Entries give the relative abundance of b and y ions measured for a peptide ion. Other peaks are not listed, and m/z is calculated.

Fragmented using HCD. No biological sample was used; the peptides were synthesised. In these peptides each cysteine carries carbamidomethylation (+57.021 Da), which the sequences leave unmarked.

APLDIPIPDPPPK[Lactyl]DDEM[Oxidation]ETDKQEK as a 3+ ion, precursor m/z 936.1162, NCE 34
147.113 12 = y1; 169.097 23 = b2; 282.181 12 = b3; 397.208 100 = b4; 404.214 10 = y3;
510.292 40 = b5; 532.309 16 = y4; 720.429 9 = b7; 748.384 13 = y6; 840.867 12 = y13^2+;
889.393 34 = y14^2+; 932.509 12 = b9; 937.920 95 = y15^2+; 1043.960 7 = y17^2+; 1268.531 6 = y10;
1680.727 7 = y13; 1874.832 8 = y15

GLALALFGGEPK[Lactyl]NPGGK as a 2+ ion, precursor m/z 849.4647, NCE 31
147.113 24 = y1; 171.113 46 = b2; 204.134 7 = y2; 242.150 76 = b3; 261.156 10 = y3;
355.234 27 = b4; 358.208 100 = y4; 426.271 55 = b5; 472.251 30 = y5; 478.246 1 = y9^2+;
506.757 1 = y10^2+; 539.355 14 = b6; 580.291 3 = y11^2+; 636.833 2 = y12^2+; 672.367 5 = y6;
686.424 6 = b7; 743.445 2 = b8; 764.412 1 = y15^2+; 769.420 73 = y7; 800.466 3 = b9;
898.463 7 = y8; 929.509 2 = b10; 955.484 20 = y9; 1012.506 69 = y10; 1026.562 1 = b11;
1159.574 48 = y11; 1226.678 1 = b12; 1272.658 21 = y12; 1340.721 1 = b13; 1343.695 12 = y13;
1456.779 1 = y14; 1527.817 1 = y15

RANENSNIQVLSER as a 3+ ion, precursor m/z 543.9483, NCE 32
175.119 65 = y1; 228.146 9 = b2; 252.642 10 = y4^2+; 293.141 3 = b5^2+; 302.177 6 = y5^2+;
304.162 28 = y2; 336.657 5 = b6^2+; 342.188 10 = b3; 391.194 38 = y3; 393.678 10 = b7^2+;
422.748 1 = y7^2+; 450.220 15 = b8^2+; 471.231 22 = b4; 504.278 82 = y4; 514.249 11 = b9^2+;
523.285 2 = y9^2+; 563.784 2 = b10^2+; 585.274 38 = b5; 603.346 78 = y5; 672.306 26 = b6;
728.363 1 = b13^2+; 731.405 100 = y6; 786.349 97 = b7; 844.489 8 = y7; 899.433 16 = b8;
1027.492 7 = b9; 1126.560 2 = b10

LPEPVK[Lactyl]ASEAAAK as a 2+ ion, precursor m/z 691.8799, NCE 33
147.113 23 = y1; 211.144 36 = b2; 218.150 17 = y2; 289.187 7 = y3; 340.187 26 = b3;
360.224 9 = y4; 424.230 4 = y8^2+; 437.239 2 = b4; 473.764 3 = y9^2+; 489.267 4 = y5;
522.290 93 = y10^2+; 547.790 2 = b10^2+; 576.299 15 = y6; 586.812 2 = y11^2+; 635.338 26 = y12^2+;
647.336 33 = y7; 736.424 2 = b6; 807.461 3 = b7; 847.452 37 = y8; 946.520 12 = y9;
1023.536 5 = b9; 1043.573 100 = y10; 1094.573 4 = b10; 1172.616 22 = y11; 1269.668 6 = y12